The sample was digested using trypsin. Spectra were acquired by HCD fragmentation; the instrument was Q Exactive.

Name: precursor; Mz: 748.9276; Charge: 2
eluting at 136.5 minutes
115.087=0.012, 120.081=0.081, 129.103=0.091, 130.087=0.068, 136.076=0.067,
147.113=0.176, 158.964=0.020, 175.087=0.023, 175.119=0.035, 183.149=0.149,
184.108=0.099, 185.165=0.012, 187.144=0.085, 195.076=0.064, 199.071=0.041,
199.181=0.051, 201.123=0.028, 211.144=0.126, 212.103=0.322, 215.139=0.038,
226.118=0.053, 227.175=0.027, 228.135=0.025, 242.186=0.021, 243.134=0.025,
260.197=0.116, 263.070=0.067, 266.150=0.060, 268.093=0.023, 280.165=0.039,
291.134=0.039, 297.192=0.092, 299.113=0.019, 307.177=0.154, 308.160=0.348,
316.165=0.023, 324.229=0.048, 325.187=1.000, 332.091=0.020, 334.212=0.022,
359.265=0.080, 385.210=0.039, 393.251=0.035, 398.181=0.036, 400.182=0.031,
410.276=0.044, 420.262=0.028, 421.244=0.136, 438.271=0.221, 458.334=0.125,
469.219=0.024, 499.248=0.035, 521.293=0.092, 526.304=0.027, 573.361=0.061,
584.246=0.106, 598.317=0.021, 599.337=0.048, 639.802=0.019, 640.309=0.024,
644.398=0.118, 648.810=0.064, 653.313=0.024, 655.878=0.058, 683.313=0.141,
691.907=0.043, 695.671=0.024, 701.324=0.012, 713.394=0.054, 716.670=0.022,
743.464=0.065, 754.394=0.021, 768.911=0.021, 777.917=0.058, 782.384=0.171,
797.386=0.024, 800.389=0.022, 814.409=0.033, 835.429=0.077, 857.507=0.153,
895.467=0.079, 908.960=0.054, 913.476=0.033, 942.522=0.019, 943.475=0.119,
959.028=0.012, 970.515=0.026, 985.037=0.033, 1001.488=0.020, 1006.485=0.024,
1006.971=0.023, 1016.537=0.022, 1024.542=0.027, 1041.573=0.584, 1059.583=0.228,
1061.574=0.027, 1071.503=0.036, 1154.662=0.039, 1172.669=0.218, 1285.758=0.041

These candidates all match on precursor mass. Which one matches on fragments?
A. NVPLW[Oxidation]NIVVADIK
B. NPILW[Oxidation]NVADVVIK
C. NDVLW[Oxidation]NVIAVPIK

B, sequence NPILW[Oxidation]NVADVVIK.

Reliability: 90%
Explained peaks:
y1-H2O: 129.103
y1-NH3: 130.087
y1: 147.113
int(PI-CO): 183.149
a2: 184.108
b2-NH3: 195.076
int(IL-CO): 199.181
int(PI): 211.144
b2: 212.103
int(IL): 227.175
y2-H2O: 242.186
y2: 260.197
a3: 297.192
b3-H2O: 307.177
b3-NH3: 308.160
int(LW[Oxidation]): 316.165
int(PIL): 324.229
b3: 325.187
y3: 359.265
int(VADV): 385.210
int(NVAD): 400.182
a4: 410.276
b4-H2O: 420.262
b4-NH3: 421.244
b4: 438.271
y4: 458.334
y9-H2O 2+: 521.293
int(PILW[Oxidation]): 526.304
y5: 573.361
y6: 644.398
y12 2+: 691.907
y7: 743.464
b6: 754.394
y8: 857.507
y9-H2O: 1041.573
y9: 1059.583
y10-H2O: 1154.662
y10: 1172.669
y11: 1285.758